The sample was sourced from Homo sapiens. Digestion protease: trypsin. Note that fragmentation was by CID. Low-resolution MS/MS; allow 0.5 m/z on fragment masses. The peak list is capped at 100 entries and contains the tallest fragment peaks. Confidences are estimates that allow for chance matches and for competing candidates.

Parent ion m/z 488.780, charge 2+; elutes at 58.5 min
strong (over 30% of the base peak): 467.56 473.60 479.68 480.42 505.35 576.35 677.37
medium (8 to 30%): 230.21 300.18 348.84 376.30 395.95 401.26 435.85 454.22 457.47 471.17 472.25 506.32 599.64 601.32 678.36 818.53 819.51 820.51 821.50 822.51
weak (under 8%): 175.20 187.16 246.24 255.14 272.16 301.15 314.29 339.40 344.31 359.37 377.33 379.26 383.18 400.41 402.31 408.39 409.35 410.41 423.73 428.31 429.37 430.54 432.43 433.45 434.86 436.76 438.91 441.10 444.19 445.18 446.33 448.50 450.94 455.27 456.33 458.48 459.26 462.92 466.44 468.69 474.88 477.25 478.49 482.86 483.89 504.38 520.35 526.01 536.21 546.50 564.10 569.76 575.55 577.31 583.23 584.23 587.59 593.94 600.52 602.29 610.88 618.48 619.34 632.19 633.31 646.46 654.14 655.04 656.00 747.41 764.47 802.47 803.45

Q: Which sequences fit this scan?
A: DALTAEK[TMT6plex] [high, 95%]

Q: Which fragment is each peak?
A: b2 187.16 | a3 272.16 | b3 300.18 | y1 376.30 | y1 M+1 377.33 | b4-H2O 383.18 | y5^2 395.95 | b4 401.26 | b4 M+1 402.31 | b5-H2O 454.22 | b5-H2O M+1 455.27 | b5 472.25 | prec-H2O^2 479.68 | y2 505.35 | y2 M+1 506.32 | y3 576.35 | y3 M+1 577.31 | b6 601.32 | b6 M+1 602.29 | y4 677.37 | y4 M+1 678.36

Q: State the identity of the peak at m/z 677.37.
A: For m/z 677.37, the assignment is y4: the last 4 residues (TAEK), charge 1+.